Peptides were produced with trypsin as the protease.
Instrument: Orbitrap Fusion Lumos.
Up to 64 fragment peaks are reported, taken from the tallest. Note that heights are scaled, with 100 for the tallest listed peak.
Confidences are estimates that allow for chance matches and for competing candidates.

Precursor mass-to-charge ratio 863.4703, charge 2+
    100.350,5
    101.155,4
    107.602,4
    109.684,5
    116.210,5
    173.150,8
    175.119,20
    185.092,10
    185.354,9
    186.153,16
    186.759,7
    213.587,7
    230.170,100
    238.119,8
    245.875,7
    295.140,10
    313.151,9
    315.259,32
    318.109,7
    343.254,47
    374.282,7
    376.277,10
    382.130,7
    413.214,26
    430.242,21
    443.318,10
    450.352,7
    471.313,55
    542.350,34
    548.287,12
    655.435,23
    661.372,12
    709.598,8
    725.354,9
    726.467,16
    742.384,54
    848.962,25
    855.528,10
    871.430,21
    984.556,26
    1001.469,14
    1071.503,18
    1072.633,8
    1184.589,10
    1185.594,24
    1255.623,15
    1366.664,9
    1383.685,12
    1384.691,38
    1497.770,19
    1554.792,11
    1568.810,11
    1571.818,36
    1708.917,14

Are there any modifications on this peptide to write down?
Affirmative: a TMT 6/10/11-plex tag on the N-terminus.

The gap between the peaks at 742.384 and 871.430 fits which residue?
The observed gap, 129.046, agrees with the residue mass of glutamate (E), 129.043.

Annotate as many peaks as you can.
175.119,y1 +R
430.242,y4 +PSA
742.384,y7 +PSQ
871.430,y8 +E
1071.503,y10 +AE
1184.589,y11 +L
1255.623,y12 +A
1383.685,y13 +Q
343.254,b1 +(tmt)-L
471.313,b2 +Q
542.350,b3 +A
655.435,b4 +L
726.467,b5 +A
984.556,b7 +EE
413.214,y4-NH3
725.354,y7-NH3
1366.664,y13-NH3
315.259,a1
443.318,a2
185.092,int PS
295.140,int PSQ-H2O
313.151,int PSQ
230.170,whole tag

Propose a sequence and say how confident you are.
1) (tmt)-LQALAEEPSQPSAR	confident, 99%

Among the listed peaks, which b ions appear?
b1, b2, b3, b4, b5 and b7.